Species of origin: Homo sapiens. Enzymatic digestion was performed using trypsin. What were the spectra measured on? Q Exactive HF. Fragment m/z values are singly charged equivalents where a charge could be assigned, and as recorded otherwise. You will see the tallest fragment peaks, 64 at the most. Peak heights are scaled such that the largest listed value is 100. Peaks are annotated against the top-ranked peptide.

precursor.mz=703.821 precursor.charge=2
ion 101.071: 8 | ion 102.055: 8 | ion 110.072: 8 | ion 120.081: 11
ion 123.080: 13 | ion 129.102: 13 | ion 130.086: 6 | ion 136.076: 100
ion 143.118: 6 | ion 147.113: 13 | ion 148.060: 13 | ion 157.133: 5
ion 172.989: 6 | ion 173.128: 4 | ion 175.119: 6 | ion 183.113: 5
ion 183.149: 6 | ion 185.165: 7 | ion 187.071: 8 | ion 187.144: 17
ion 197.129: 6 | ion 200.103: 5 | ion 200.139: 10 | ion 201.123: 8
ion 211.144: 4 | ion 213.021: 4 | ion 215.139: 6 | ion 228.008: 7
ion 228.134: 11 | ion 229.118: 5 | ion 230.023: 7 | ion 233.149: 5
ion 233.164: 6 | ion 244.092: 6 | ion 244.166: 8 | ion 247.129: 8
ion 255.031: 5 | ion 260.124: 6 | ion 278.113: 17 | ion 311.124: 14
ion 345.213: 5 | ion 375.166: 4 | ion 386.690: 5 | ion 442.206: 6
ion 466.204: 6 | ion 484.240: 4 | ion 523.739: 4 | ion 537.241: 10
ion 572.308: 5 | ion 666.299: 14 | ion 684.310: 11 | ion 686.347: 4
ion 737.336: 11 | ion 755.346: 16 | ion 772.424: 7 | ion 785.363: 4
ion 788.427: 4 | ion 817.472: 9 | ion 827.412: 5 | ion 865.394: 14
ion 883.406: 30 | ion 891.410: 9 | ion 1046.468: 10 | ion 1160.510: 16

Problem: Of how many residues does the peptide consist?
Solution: 13 residues.

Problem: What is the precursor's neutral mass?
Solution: A neutral mass of 1405.627 Da follows from (m/z − 1.00728) × 2.

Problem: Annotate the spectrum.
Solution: 247.13 y2 +LD | 187.07 b2 +EG | 466.20 b5 +AAH | 537.24 b6 +A | 684.31 b7 +F | 755.35 b8 +A | 883.41 b9 +Q | 442.21 b9^2 | 1046.47 b10 +Y | 523.74 b10^2 | 1160.51 b11 +N | 229.12 y2-H2O | 666.30 b7-H2O | 737.34 b8-H2O | 865.39 b9-H2O | 102.06 a1 | 200.10 int AQ | 200.14 int NL-CO | 228.13 int NL | 278.11 int YN | 101.07 Imm-Q | 110.07 Imm-H | 120.08 Imm-F | 136.08 Imm-Y

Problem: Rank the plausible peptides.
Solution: {"EGAAHAFAQYNLD": "99%"}